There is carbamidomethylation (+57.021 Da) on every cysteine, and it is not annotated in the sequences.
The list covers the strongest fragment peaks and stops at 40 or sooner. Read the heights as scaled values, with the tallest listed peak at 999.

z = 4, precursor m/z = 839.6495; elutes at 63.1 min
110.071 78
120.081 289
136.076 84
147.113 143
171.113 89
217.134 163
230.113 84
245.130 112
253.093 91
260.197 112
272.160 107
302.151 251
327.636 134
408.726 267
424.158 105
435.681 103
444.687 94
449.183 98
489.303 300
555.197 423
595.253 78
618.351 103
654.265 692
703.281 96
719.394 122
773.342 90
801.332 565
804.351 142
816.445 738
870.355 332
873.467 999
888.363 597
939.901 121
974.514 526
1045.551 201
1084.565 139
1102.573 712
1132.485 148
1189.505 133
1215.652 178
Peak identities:
- y8, 873.467
- y7, 816.445
- y11, 1102.573
- b6, 654.265
- b8, 888.363
- b7, 801.332
- y9, 974.514
- b5, 555.197
- b8-H2O, 870.355
- y4, 489.303
- F immonium, 120.081
- y7 2+, 408.726
- int(PFG), 302.151
- y10, 1045.551
- y12, 1215.652
- int(PF-CO), 217.134
- b10, 1132.485
- y1, 147.113
- b15 2+, 804.351
- y11-H2O, 1084.565
- b6 2+, 327.636
- b11, 1189.505
- y6, 719.394
- b18-H2O 2+, 939.901
- y2, 260.197
- int(PF), 245.130
- int(SLA), 272.160
- b4, 424.158
- b8-H2O 2+, 435.681
- int(PFGM(ox)), 449.183
- b13-H2O 2+, 703.281
- b8 2+, 444.687
- b2, 253.093
- a7, 773.342
- int(GL), 171.113
- int(TQ), 230.113
- b11 2+, 595.253
- H immonium, 110.071
Call: HDGNMVFSPFGM(ox)SLAMTGLMLGATGPTETQIK, probability 80%; else HDGNMVFSPFGMSLAM(ox)TGLMLGATGPTETQIK, probability 10%; else HDGNMVFSPFGMSLAMTGLM(ox)LGATGPTETQIK, probability 5%
Precursor neutral mass: 3354.569 Da

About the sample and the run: Sample source (organism): Homo sapiens. Digestion of the proteins employed trypsin. Fragmentation used: HCD.